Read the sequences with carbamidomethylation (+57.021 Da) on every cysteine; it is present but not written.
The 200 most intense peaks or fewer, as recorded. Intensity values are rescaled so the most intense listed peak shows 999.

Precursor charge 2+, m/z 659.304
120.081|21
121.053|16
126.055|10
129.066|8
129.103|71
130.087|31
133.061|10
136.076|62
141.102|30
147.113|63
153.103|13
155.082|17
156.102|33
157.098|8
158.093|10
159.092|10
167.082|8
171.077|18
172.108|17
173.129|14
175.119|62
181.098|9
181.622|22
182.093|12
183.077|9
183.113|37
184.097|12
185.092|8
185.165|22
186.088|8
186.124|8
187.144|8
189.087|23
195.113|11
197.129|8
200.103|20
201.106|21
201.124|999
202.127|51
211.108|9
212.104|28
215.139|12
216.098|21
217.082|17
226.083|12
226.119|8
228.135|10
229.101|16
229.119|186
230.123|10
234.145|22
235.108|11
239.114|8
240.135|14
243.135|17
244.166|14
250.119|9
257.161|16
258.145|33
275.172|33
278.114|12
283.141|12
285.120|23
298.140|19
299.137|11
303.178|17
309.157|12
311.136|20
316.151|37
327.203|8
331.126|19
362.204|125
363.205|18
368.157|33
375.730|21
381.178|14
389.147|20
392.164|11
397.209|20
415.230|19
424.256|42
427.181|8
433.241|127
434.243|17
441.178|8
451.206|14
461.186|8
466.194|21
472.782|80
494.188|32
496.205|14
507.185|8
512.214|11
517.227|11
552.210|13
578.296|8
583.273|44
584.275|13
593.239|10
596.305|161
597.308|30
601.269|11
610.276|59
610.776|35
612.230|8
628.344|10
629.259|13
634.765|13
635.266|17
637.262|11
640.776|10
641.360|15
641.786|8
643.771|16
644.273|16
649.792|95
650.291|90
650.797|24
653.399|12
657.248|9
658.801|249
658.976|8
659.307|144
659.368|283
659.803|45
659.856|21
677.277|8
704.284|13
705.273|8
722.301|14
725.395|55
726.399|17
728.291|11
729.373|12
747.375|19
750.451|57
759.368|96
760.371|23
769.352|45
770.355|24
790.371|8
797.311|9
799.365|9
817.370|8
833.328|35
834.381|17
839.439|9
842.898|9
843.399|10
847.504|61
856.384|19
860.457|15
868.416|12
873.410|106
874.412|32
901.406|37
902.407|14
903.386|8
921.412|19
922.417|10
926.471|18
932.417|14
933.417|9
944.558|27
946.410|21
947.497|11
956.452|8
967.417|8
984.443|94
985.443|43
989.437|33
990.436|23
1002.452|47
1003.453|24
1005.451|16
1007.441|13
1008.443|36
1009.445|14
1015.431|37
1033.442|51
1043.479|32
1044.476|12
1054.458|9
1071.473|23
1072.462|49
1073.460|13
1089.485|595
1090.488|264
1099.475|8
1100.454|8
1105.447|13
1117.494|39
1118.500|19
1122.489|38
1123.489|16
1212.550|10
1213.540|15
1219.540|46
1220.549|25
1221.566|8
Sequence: DIST[Formyl]NYYASQK [90%]
Monoisotopic mass: 1316.5885 Da | Intensity explained: 54% | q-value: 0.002 | Protein: Endoplasmin (Hsp90b1, G3HQM6) | Species: Cricetulus griseus | Measured neutral mass: 1316.593 Da | Residues whose order the peaks leave open: D1-I2
Peak identities:
129.103: y1-H2O
130.087: y1-NH3
136.076: immonium Y
147.113: y1
189.087: int. ST[Formyl]-CO
201.124: a2
202.127: a2 13C
211.108: b2-H2O
216.098: int. SQ
217.082: int. ST[Formyl]
229.119: b2
230.123: b2 13C
235.108: int. YA
250.119: int. NY-CO
257.161: y2-H2O
258.145: y2-NH3
275.172: y2
278.114: int. NY
298.140: b3-H2O
316.151: b3
331.126: int. ST[Formyl]N
362.204: y3
363.205: y3 13C
415.230: y4-H2O
427.181: b4-H2O
433.241: y4
434.243: y4 13C
441.178: int. NYY
494.188: int. ST[Formyl]NY
512.214: int. NYYA
578.296: y5-H2O
596.305: y5
597.308: y5 13C
659.307: p^2+
659.803: p^2+ 13C
704.284: b6-H2O
705.273: b6-NH3
722.301: b6
759.368: y6
760.371: y6 13C
856.384: y7-NH3
873.410: y7
874.412: y7 13C
984.443: y8-H2O
985.443: y8-H2O 13C
1002.452: y8
1003.453: y8 13C
1071.473: y9-H2O
1072.462: y9-NH3
1073.460: y9-NH3 13C
1089.485: y9
1090.488: y9 13C

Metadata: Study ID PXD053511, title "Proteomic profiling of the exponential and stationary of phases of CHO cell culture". The sample was obtained from Cricetulus griseus. Experimental condition: strain: CHO-K1GS (non-antibody producing); material: cell pellet; medium: CD FortiCHO with 4 mM L-glutamine; treatment: cycloheximide before harvest; dose: 100 µg/ml for 5 min; time: 96 h (exponential phase). Peptides were produced with trypsin as the protease. Instrument: Orbitrap Eclipse, HCD.